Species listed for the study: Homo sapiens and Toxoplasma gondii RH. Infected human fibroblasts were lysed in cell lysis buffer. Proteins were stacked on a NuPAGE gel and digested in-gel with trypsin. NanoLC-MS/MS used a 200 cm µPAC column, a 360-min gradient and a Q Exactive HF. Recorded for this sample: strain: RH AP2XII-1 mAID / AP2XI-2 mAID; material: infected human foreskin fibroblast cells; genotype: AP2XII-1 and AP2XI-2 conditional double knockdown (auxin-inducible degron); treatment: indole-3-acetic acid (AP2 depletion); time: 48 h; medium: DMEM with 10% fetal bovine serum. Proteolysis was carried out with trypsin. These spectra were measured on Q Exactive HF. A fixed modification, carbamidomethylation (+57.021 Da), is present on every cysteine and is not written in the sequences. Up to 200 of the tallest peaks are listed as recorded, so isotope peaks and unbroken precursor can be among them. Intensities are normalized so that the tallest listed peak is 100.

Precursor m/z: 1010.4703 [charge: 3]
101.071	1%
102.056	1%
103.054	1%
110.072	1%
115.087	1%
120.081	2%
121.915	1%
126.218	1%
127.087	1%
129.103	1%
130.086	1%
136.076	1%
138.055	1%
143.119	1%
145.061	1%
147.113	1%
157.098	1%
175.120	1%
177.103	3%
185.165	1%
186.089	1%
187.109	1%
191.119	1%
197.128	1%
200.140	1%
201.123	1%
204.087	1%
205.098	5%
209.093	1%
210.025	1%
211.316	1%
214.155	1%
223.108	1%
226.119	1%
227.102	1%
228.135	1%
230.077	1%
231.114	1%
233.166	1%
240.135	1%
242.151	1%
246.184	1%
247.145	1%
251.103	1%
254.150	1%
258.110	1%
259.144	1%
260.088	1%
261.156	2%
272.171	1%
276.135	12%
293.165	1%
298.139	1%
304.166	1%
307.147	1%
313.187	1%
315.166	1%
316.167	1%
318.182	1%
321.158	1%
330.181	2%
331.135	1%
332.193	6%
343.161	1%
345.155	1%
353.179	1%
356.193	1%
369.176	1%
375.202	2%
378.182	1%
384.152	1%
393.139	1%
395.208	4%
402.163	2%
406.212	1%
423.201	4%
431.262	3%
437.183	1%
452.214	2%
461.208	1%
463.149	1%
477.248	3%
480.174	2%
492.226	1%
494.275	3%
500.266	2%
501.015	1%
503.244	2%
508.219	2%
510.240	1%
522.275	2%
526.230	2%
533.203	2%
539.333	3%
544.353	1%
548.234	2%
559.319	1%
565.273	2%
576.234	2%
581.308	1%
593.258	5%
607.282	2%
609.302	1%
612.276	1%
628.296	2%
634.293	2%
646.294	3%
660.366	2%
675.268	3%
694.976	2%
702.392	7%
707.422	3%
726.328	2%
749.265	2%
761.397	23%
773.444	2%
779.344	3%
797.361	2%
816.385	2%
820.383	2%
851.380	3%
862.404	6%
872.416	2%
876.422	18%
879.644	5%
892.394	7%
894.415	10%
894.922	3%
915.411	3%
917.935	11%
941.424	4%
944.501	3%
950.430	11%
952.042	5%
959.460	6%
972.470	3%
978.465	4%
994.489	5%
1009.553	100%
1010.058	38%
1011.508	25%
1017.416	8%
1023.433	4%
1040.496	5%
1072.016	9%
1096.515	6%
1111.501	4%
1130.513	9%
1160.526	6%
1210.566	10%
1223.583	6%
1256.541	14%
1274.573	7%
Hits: {"GFAFVSYDNIQSAANAVNHM(ox)N(deam)GCLVANK": "98%"}
Precursor mass error: +2.7 ppm
Explained intensity: 29%
Backbone bonds with an ion: 16 of 27
Protein match: RNA recognition motif domain-containing protein (BN1205_015220, B9PGV5)
Species: Toxoplasma gondii
Precursor neutral mass: 3028.389 Da
Residues the ladder does not order: G1-F2, Y7-D8, N9-Q11, S12-V17, H19-M20, G22-C23
Peak assignments:
101.071: immonium Q
110.072: immonium H
120.081: immonium F
129.103: y1-H2O
130.086: y1-NH3
136.076: immonium Y
147.113: y1
177.103: a2
205.098: b2
261.156: y2
276.135: b3
315.166: y3-NH3
316.167: y3-NH3 13C
318.182: int. AFV
332.193: y3
343.161: int. DNI
356.193: int. NIQ
393.139: int. YDN
395.208: a4
423.201: b4
431.262: y4
480.174: int. SYDN
494.275: a5
522.275: b5
544.353: y5
581.308: a6
609.302: b6
761.397: y7
876.422: y8
894.415: y17(2+)
894.922: y17(2+) 13C
959.460: y9-CH4SO
1072.016: y20(2+)
1096.515: b10-H2O
1160.526: y10
1210.566: y11-CH4SO
1274.573: y11